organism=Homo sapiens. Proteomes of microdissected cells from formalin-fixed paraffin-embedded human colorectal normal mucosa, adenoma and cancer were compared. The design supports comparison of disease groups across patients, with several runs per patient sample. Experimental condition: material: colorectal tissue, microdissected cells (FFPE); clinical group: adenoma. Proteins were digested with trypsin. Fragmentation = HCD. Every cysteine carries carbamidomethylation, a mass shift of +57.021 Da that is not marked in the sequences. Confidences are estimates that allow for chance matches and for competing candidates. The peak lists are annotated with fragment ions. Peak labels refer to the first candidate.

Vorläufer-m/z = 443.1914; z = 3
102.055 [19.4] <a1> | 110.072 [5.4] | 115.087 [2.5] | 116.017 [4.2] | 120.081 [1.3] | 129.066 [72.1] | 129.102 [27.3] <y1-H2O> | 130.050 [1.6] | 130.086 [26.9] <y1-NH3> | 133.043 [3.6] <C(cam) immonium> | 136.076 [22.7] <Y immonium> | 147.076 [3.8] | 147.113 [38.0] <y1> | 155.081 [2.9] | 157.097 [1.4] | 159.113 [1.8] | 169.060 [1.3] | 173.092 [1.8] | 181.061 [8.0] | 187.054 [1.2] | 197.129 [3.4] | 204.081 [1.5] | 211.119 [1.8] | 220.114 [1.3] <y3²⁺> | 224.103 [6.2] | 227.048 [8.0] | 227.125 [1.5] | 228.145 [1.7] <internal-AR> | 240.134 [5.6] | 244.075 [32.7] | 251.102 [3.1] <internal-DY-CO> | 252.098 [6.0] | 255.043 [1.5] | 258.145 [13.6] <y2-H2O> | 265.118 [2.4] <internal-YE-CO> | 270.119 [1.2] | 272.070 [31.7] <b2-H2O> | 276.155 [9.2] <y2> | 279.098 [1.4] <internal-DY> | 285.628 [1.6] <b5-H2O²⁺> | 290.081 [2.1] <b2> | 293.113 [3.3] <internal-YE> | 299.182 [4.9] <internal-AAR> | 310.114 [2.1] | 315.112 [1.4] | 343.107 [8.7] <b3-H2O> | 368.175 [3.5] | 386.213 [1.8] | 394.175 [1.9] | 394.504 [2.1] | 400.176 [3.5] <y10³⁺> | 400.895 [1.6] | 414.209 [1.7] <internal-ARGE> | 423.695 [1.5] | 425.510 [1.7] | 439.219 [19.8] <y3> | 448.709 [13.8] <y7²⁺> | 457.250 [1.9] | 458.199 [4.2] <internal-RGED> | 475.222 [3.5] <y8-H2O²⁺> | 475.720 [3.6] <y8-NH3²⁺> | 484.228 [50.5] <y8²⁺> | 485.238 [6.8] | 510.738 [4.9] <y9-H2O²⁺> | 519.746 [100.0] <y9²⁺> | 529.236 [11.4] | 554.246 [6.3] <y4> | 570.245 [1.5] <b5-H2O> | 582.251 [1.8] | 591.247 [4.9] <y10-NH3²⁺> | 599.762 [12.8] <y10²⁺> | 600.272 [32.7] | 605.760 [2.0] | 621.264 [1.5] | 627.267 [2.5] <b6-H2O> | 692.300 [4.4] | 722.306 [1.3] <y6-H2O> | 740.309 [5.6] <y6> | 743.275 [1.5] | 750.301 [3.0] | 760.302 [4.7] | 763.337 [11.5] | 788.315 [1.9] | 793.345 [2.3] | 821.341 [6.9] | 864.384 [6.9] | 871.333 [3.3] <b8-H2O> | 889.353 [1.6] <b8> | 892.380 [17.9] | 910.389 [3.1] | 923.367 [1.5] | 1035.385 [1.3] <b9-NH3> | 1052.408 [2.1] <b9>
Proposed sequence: ECAARGEDYEK [0.99]
Modified residues: only the fixed ones
Molecular formula: C53H82N16O22S
Precursor mass error: +1.0 ppm
Share of listed intensity explained: 60%
Order not shown by the fragments: G6-E7